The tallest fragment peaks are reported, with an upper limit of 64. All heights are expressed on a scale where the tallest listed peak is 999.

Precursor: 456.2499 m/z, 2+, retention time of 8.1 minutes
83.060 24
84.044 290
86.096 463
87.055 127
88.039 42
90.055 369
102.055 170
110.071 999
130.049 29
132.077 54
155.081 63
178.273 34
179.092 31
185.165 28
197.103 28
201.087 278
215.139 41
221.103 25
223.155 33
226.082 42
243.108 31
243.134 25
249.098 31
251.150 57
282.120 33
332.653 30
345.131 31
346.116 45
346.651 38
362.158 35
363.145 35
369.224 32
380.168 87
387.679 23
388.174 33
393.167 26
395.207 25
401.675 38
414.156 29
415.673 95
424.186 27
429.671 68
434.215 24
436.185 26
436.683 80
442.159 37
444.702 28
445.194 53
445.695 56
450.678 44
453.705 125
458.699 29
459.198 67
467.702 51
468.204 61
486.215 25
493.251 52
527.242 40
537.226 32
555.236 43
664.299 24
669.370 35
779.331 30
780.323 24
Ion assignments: no assignments
Candidate: none found

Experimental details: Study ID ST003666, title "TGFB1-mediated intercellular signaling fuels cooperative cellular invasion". The sample analysed here came from Homo sapiens. Recorded for this sample: material: conditioned medium; strain: follower subpopulation. Peptides were produced with trypsin as the protease. Precursors were fragmented using HCD; instrument: Thermo Orbitrap Fusion Lumos Tribrid.